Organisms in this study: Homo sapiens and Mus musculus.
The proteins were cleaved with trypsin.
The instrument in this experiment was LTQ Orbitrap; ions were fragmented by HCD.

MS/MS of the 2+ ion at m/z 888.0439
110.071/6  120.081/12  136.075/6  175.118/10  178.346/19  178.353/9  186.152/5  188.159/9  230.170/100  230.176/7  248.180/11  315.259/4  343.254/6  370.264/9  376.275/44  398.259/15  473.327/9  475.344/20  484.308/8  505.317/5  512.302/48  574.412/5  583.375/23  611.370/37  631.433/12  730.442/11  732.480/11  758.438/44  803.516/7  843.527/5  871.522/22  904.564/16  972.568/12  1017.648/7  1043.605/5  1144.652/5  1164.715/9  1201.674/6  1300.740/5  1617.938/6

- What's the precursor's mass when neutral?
  It comes to 1774.073 Da, via (m/z − 1.00728) × 2.

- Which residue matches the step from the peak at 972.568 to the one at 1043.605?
  Taking the difference yields 71.037, in agreement with alanine (A), residue mass 71.037.

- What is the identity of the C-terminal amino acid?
  K, lysine.

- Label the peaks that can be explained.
  376.275 (y1 +K(+229.16)) | 475.344 (y2 +V) | 574.412 (y3 +V) | 631.433 (y4 +G) | 732.480 (y5 +T) | 803.516 (y6 +A) | 904.564 (y7 +T) | 1017.648 (y8 +I) | 1164.715 (y9 +F) | 398.259 (b2 +(+229.16)-PA) | 512.302 (b3 +N) | 611.370 (b4 +V) | 758.438 (b5 +F) | 871.522 (b6 +I) | 972.568 (b7 +T) | 1043.605 (b8 +A) | 1144.652 (b9 +T) | 1201.674 (b10 +G) | 1300.740 (b11 +V) | 370.264 (a2) | 484.308 (a3) | 583.375 (a4) | 730.442 (a5) | 843.527 (a6) | 120.081 (immonium F) | 230.170 (whole tag)

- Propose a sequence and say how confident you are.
  #1 (+229.16)-PANVFITATGVVK(+229.16)	0.99

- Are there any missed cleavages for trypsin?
  None were missed.

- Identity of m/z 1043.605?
  m/z 1043.605, ion b8, the first 8 residues (PANVFITA), charge 1+.